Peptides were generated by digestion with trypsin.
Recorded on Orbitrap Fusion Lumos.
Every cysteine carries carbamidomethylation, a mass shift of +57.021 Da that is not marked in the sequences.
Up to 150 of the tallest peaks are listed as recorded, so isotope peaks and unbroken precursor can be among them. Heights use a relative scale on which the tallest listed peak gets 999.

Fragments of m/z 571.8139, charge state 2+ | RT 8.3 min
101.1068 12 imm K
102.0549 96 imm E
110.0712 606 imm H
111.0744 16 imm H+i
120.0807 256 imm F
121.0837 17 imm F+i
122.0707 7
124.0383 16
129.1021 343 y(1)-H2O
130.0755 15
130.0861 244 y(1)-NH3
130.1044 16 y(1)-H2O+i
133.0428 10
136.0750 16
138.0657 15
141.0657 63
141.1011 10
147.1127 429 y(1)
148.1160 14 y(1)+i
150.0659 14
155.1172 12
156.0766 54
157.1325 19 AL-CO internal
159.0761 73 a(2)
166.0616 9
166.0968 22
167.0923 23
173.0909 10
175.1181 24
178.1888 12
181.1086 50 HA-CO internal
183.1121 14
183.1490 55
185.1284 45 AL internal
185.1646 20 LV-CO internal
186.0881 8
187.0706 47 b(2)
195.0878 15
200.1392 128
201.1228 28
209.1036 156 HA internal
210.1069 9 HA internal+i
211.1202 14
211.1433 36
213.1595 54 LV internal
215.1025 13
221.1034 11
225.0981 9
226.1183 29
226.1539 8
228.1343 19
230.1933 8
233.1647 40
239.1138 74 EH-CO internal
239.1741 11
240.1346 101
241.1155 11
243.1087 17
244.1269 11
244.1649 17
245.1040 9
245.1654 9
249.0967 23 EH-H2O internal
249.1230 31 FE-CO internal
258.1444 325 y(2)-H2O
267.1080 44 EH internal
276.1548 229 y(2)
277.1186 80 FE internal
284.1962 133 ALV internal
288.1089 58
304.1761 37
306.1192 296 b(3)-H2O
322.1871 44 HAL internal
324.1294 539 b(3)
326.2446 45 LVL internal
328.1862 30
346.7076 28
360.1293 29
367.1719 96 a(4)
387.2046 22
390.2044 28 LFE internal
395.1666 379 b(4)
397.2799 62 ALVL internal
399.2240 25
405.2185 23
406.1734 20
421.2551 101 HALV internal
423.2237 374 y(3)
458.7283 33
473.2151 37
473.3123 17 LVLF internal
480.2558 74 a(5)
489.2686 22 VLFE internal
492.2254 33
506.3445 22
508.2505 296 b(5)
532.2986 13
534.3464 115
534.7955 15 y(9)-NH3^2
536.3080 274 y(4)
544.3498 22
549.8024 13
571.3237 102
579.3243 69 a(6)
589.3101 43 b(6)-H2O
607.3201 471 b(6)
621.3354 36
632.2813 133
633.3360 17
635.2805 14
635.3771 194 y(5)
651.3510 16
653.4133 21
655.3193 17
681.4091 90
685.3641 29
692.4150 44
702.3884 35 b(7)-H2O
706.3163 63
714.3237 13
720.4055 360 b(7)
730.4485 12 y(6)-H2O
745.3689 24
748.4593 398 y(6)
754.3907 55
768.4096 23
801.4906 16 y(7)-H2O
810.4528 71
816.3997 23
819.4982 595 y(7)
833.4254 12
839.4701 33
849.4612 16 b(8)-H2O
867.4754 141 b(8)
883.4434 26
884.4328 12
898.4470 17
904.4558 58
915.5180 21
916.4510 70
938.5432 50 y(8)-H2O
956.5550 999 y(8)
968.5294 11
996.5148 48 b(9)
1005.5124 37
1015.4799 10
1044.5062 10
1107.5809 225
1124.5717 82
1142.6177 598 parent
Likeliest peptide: GEHALVLFEK 99%
PTMs: none; Monoisotopic mass: 1141.6132 Da; Precursor error: +0.1 ppm; Matched intensity: 78%; Bond coverage: 8 of 9; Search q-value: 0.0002; Order taken from the database: G1-E2